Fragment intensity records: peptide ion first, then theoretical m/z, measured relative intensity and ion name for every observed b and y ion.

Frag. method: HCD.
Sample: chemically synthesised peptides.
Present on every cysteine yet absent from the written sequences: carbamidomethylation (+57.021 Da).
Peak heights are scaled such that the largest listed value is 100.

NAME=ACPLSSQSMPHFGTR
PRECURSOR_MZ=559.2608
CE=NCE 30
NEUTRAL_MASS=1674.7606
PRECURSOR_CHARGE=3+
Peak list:
175.119; 13 = y1
232.075; 55 = b2
276.167; 3 = y2
309.161; 3 = y5²⁺
333.188; 19 = y3
357.688; 16 = y6²⁺
466.724; 3 = y8²⁺
480.257; 16 = y4
530.753; 7 = y9²⁺
574.269; 19 = y10²⁺
617.315; 8 = y5
617.785; 50 = y11²⁺
674.327; 23 = y12²⁺
714.368; 100 = y6
722.854; 95 = y13²⁺
845.409; 14 = y7
932.441; 27 = y8
1060.499; 12 = y9
1147.531; 10 = y10
1234.563; 29 = y11

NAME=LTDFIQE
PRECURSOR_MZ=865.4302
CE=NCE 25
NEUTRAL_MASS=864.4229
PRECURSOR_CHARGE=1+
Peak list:
276.119; 37 = y2
330.166; 20 = b3
389.203; 22 = y3
477.234; 100 = b4
536.271; 10 = y4
590.318; 57 = b5
718.377; 21 = b6

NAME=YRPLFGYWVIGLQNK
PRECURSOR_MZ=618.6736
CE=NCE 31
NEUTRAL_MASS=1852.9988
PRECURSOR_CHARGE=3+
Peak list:
147.113; 30 = y1
261.156; 23 = y2
320.172; 8 = b2
336.706; 8 = y6²⁺
389.214; 10 = y3
449.235; 3 = b7²⁺
502.298; 15 = y4
530.309; 2 = b4
542.274; 31 = b8²⁺
559.320; 100 = y5
591.808; 17 = b9²⁺
672.404; 95 = y6
676.861; 7 = b11²⁺
677.377; 8 = b5
734.398; 28 = b6
771.472; 36 = y7
854.454; 2 = b14²⁺
897.462; 73 = b7
957.552; 10 = y8
1083.541; 52 = b8
1182.609; 34 = b9

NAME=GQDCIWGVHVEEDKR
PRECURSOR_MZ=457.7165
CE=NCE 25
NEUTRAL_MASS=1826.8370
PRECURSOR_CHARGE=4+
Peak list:
175.119; 5 = y1
186.087; 25 = b2
209.624; 5 = y3²⁺
301.114; 3 = b3
303.214; 13 = y2
304.823; 2 = y7³⁺
337.845; 2 = y8³⁺
356.853; 9 = y9³⁺
388.201; 3 = y6²⁺
418.879; 10 = y10³⁺
456.574; 6 = y11³⁺
456.730; 17 = y7²⁺
461.145; 3 = b4
506.265; 4 = y8²⁺
509.917; 10 = y12³⁺
534.775; 60 = y9²⁺
547.283; 3 = y4
548.260; 16 = y13³⁺
574.229; 3 = b5
627.815; 100 = y10²⁺
676.326; 4 = y5
684.357; 47 = y11²⁺
764.372; 2 = y12²⁺
775.394; 5 = y6
912.453; 3 = y7

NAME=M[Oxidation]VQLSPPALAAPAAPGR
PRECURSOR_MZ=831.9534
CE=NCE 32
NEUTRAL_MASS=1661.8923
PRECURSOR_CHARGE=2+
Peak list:
175.119; 3 = y1
247.111; 15 = b2
329.193; 15 = y3
375.170; 40 = b3
400.230; 2 = y4
488.254; 10 = b4
496.288; 2 = y11²⁺
544.814; 41 = y12²⁺
568.320; 22 = y6
575.286; 8 = b5
639.357; 9 = y7
710.394; 8 = y8
823.478; 7 = y9
894.516; 2 = y10
991.568; 14 = y11
1088.621; 100 = y12
1175.653; 35 = y13
1288.737; 14 = y14
1416.796; 4 = y15

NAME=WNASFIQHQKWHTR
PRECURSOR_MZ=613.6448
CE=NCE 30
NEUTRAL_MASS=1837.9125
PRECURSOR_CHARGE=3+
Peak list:
175.119; 80 = y1
207.116; 17 = y3²⁺
276.167; 17 = y2
301.130; 16 = b2
413.226; 35 = y3
496.762; 17 = y7²⁺
599.305; 61 = y4
617.334; 21 = y9²⁺
690.868; 32 = y10²⁺
727.400; 28 = y5
734.384; 68 = y11²⁺
769.902; 100 = y12²⁺
826.924; 82 = y13²⁺
847.410; 11 = b7
855.458; 36 = y6
992.517; 37 = y7
1120.576; 22 = y8

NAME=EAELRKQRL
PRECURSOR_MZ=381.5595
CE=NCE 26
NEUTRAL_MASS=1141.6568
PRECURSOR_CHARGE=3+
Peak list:
201.087; 3 = b2
288.203; 3 = y2
350.732; 48 = y5²⁺
407.275; 86 = y6²⁺
416.262; 13 = y3
471.796; 100 = y7²⁺
506.288; 16 = b8²⁺
507.314; 41 = y8²⁺
544.357; 8 = y4

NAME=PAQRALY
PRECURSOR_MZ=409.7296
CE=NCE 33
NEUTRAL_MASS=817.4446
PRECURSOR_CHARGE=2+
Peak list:
169.097; 9 = b2
182.081; 15 = y1
227.132; 4 = b4²⁺
262.651; 11 = b5²⁺
297.156; 1 = b3
319.193; 3 = b6²⁺
453.257; 5 = b4
522.303; 6 = y4
524.294; 11 = b5
637.378; 8 = b6
650.362; 34 = y5
721.399; 100 = y6

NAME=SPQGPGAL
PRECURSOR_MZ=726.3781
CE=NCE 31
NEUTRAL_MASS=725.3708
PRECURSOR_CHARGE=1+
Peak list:
357.213; 95 = y4
370.172; 41 = b4
414.235; 100 = y5
524.246; 12 = b6
542.293; 14 = y6
595.283; 35 = b7
639.346; 30 = y7

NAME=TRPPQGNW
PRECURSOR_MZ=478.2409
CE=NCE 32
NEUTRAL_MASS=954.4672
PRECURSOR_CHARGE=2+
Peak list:
205.097; 58 = y1
258.156; 86 = b2
290.664; 9 = b5²⁺
319.140; 8 = y2
355.209; 11 = b3
580.320; 50 = b5
601.273; 17 = y5
637.342; 41 = b6
698.326; 88 = y6
751.385; 100 = b7